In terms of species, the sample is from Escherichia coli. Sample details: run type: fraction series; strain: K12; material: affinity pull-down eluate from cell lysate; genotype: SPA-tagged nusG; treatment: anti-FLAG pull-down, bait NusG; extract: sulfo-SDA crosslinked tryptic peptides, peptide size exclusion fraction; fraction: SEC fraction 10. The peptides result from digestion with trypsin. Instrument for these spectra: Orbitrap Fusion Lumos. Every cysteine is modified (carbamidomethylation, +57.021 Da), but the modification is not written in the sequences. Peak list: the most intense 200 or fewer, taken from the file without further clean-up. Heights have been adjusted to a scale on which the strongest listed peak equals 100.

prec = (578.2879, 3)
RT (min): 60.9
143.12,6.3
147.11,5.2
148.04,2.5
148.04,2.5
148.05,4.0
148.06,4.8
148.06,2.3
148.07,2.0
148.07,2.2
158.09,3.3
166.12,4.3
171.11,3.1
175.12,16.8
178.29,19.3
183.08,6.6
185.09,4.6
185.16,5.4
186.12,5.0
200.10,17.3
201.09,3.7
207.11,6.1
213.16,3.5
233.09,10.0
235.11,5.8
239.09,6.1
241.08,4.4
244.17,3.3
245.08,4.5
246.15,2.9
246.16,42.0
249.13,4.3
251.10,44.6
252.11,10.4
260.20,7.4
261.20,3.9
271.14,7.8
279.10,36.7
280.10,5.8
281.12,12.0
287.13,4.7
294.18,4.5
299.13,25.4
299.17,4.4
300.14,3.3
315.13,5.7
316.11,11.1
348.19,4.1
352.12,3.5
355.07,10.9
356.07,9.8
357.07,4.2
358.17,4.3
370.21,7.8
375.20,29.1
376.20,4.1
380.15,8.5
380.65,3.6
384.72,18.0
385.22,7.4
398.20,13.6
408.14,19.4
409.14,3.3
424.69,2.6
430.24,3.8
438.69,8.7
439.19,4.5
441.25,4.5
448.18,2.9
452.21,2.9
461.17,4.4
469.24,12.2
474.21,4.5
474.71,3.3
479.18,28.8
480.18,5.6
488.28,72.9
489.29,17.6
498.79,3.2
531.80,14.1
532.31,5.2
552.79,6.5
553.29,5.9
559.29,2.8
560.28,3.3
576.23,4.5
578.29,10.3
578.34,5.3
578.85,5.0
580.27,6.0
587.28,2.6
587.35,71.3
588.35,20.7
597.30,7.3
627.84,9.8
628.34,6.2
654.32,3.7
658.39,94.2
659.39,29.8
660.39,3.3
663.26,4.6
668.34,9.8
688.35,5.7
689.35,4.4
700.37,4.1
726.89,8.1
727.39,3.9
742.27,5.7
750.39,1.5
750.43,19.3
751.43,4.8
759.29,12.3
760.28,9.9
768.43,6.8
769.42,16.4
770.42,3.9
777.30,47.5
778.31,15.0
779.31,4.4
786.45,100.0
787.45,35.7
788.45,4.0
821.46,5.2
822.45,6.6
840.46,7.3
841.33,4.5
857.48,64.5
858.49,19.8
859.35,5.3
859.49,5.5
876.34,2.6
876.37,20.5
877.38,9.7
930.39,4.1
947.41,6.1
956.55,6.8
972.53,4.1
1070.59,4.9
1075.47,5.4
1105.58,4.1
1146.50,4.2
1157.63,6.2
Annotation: 175.12 -> y1+, 246.16 -> y2+, 375.20 -> y3+, 488.28 -> y4+, 587.35 -> y5+, 294.18 -> y5++, 658.39 -> y6+, 786.45 -> y7+, 857.48 -> y8+, 956.55 -> y9+, 1070.59 -> y10+, 1157.63 -> y11+, 627.84 -> y12++, 279.10 -> b2+, 408.14 -> b3+, 479.18 -> b4+, 576.23 -> b5+, 663.26 -> b6+, 777.30 -> b7+, 876.37 -> b8+, 947.41 -> b9+, 1075.47 -> b10+, 1146.50 -> b11+, 158.09 -> y1-NH3+, 358.17 -> y3-NH3+, 768.43 -> y7-H2O+, 769.42 -> y7-NH3+, 384.72 -> y7-H2O++, 840.46 -> y8-NH3+, 461.17 -> b4-H2O+, 759.29 -> b7-H2O+, 760.28 -> b7-NH3+, 859.35 -> b8-NH3+, 930.39 -> b9-NH3+, 251.10 -> a2+, 143.12 -> int. VA-CO, 171.11 -> int. VA, 183.08 -> int. EA-H2O, 185.09 -> int. PS, 185.16 -> int. VI-CO, 200.10 -> int. AQ, 201.09 -> int. EA, 213.16 -> int. VI, 245.08 -> int. DE, 271.14 -> int. AQA, 281.12 -> int. PSN-H2O, 299.13 -> int. PSN, 299.17 -> int. VAQ, 316.11 -> int. DEA, 370.21 -> int. VAQA, 398.20 -> int. PSNV, 469.24 -> int. PSNVA, 597.30 -> int. PSNVAQ, 252.11 -> a2+ M+1, 280.10 -> b2+ M+1, 300.14 -> int. PSN M+1, 376.20 -> y3+ M+1, 385.22 -> y7-H2O++ M+1, 409.14 -> b3+ M+1, 480.18 -> b4+ M+1, 489.29 -> y4+ M+1, 588.35 -> y5+ M+1, 628.34 -> y12++ M+1, 659.39 -> y6+ M+1, 660.39 -> y6+ M+2, 770.42 -> y7-NH3+ M+1, 778.31 -> b7+ M+1, 779.31 -> b7+ M+2, 787.45 -> y7+ M+1, 788.45 -> y7+ M+2, 858.49 -> y8+ M+1, 859.49 -> y8+ M+2, 877.38 -> b8+ M+1
Candidates, best first:
* YDEAPSNVAQAVIEAR [near certain]
PTMs: none | Precursor mass error: -0.5 ppm | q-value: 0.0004 | Taxon: Escherichia coli | Neutral mass: 1731.842 Da